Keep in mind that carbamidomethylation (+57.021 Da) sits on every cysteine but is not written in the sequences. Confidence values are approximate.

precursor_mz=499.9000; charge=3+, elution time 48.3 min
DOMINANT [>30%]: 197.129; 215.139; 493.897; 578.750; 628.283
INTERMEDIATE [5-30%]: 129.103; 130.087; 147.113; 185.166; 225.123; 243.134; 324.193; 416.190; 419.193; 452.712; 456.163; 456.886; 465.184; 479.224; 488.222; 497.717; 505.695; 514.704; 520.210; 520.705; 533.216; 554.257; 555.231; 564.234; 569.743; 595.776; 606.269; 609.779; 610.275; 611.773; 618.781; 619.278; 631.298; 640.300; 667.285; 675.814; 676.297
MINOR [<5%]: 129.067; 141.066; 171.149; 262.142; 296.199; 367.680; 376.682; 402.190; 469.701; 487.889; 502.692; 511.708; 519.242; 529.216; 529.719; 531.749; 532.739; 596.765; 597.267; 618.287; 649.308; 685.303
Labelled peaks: -
Candidate sequences: no peptide assigned

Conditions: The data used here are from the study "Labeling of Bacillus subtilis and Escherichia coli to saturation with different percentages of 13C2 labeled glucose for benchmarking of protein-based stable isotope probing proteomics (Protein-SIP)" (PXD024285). Species listed for the study: Escherichia coli and Bacillus subtilis subsp. subtilis 6051-HGW. Recorded for this sample: strain: ATCC 6051; material: cells; medium: Bacillus minimal medium with glucose; treatment: glucose-2-13C labeling; dose: 0% 13C2 glucose (natural abundance). Protease: trypsin. Tandem mass spectra were obtained on Q Exactive Plus by means of HCD fragmentation.